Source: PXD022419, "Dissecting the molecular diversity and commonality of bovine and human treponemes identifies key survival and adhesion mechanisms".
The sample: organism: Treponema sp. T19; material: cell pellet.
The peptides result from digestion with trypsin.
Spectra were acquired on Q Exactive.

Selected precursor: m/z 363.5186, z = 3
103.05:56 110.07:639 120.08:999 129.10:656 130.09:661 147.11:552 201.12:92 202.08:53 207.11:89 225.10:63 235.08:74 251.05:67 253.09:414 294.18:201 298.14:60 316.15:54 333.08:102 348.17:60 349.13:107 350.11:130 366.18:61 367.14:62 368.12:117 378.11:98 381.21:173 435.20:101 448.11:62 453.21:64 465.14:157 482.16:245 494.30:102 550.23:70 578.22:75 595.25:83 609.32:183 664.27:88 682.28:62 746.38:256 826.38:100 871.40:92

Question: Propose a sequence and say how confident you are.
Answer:
- INDHDLSFK [99%]

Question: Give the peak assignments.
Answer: 120.08 immonium F; 130.09 y1-NH3; 129.10 y1-H2O; 110.07 immonium H; 147.11 y1; 253.09 int DH; 746.38 y6; 482.16 int NDHD; 294.18 y2; 609.32 y5; 381.21 y3; 368.12 int DHD; 494.30 y4; 201.12 int LS; 595.25 b5; 578.22 b5-NH3; 453.21 int HDLS; 225.10 int DH-CO; 367.14 int NDH; 366.18 int HDL; 298.14 int DLS-H2O; 316.15 int DLS